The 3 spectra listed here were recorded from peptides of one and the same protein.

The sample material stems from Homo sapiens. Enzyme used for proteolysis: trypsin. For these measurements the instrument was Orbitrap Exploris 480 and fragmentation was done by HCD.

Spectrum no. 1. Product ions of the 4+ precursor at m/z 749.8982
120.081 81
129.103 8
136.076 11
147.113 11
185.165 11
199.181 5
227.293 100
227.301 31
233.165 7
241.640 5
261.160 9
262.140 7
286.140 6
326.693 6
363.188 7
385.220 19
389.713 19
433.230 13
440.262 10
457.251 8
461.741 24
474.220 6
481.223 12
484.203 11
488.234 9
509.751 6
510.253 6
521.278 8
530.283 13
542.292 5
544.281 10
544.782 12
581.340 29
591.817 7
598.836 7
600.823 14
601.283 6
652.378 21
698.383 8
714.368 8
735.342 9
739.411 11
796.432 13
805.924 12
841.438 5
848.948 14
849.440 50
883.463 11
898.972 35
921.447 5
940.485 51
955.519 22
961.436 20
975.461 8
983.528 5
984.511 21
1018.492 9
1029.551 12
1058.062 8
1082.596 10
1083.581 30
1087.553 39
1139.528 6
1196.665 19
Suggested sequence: REVPVASGSGFIVSEDGLIVTNAHVVTN(deam)K, 0.98
Explained peaks: 120.081 [imm(F)]; 129.103 [y1-H2O+]; 147.113 [y1+]; 233.165 [internal FI-CO]; 241.640 [b4++]; 261.160 [internal FI]; 262.140 [y2+]; 286.140 [internal DGL]; 326.693 [b6++]; 363.188 [y3+]; 385.220 [b3+]; 389.713 [b8-H2O++]; 433.230 [b9-H2O++]; 461.741 [b10-H2O++]; 542.292 [y10++]; 544.281 [b11++]; 544.782 [b11++ isotope]; 581.340 [b5+]; 591.817 [b12-H2O++]; 598.836 [y11++]; 600.823 [b12++]; 652.378 [b6+]; 698.383 [y6+]; 739.411 [b7+]; 796.432 [b8+]; 805.924 [y15++]; 849.440 [y16++]; 883.463 [b9+]; 898.972 [y17++]; 940.485 [b10+]; 955.519 [y18++]; 984.511 [y9+]; 1083.581 [y10+]; 1087.553 [b11+]; 1196.665 [y11+]

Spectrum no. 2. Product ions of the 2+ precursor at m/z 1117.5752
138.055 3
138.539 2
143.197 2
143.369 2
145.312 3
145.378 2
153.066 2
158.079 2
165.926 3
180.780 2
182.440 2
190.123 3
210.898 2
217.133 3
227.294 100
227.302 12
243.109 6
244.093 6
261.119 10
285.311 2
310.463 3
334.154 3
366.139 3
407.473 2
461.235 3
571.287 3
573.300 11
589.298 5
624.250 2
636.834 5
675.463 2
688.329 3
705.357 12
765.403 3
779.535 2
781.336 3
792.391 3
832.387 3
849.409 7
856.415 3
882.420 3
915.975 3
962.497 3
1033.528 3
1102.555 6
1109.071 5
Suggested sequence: SSELRPGEFVVAIGSPFSLQN, 0.99
Explained peaks: 243.109 [y2-H2O+]; 244.093 [y2-NH3+]; 261.119 [y2+]; 461.235 [y4+]; 573.300 [b5+]; 636.834 [b12++]; 688.329 [y6-NH3+]; 705.357 [y6+]; 765.403 [b15++]; 792.391 [y7+]; 832.387 [y8-NH3+]; 849.409 [y8+]; 856.415 [b8+]; 962.497 [y9+]; 1033.528 [y10+]; 1102.555 [b10+]; 1109.071 [precursor-NH3++]

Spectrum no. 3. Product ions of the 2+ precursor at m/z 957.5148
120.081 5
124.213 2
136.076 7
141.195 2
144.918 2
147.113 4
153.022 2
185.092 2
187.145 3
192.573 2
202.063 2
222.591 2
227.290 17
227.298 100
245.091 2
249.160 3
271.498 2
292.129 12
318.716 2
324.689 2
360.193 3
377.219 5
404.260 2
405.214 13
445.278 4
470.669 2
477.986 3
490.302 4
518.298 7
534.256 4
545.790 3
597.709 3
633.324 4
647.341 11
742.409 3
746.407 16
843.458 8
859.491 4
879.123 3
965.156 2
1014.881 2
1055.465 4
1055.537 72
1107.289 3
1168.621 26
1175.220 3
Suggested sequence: GAYIIEVIPDTPAEAGGLK, 0.99
Explained peaks: 136.076 [imm(Y)]; 147.113 [y1+]; 292.129 [b3+]; 377.219 [a4+]; 405.214 [b4+]; 445.278 [y5+]; 490.302 [a5+]; 518.298 [b5+]; 647.341 [b6+]; 742.409 [y8+]; 746.407 [b7+]; 843.458 [y9+]; 859.491 [b8+]; 1055.537 [y11+]; 1168.621 [y12+]

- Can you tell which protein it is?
  Serine protease HTRA1 (HTRA1, Q92743).

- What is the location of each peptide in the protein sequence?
  REVPVASGSGFIVSEDGLIVTNAHVVTNK (197-225), SSELRPGEFVVAIGSPFSLQN (270-290), GAYIIEVIPDTPAEAGGLK (411-429).

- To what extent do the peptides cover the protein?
  14% of the protein: 69 of 480 residues.